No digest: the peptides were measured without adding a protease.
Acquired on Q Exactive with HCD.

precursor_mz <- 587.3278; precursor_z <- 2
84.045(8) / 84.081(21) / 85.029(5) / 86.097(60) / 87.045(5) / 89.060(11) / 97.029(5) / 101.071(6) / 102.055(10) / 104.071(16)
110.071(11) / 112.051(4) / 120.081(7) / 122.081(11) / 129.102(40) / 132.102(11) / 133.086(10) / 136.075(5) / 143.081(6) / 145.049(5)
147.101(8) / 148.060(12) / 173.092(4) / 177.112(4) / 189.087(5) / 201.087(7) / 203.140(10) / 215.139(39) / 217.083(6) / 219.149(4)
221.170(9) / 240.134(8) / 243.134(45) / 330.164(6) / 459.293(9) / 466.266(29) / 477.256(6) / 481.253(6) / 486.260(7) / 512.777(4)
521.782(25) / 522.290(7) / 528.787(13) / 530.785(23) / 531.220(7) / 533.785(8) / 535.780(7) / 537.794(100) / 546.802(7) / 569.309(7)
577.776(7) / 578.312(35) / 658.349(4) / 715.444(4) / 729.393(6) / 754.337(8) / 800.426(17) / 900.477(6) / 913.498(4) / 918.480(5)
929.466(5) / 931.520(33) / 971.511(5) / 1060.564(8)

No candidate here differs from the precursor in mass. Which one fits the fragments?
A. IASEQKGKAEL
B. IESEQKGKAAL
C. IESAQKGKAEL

Option B. Matched b and y ions by option: 5 for A, 14 for B and 9 for C.

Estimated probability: 0.99
Ion assignments:
* 84.045 = Imm-E-H2O
* 84.081 = Imm-K-NH3
* 86.097 = Imm-L/I
* 101.071 = Imm-Q
* 102.055 = Imm-E
* 132.102 = y1+
* 143.081 = internal AA
* 189.087 = internal ES-CO
* 203.140 = y2+
* 215.139 = a2+
* 217.083 = internal ES
* 243.134 = b2+
* 330.164 = b3+
* 459.293 = y5+
* 466.266 = y9++
* 477.256 = b9-H2O++
* 486.260 = b9++
* 512.777 = b10-H2O++
* 521.782 = b10++
* 530.785 = y10++
* 578.312 = prec-H2O++
* 715.444 = y7+
* 900.477 = b8+
* 913.498 = y9-H2O+
* 931.520 = y9+
* 971.511 = b9+
* 1060.564 = y10+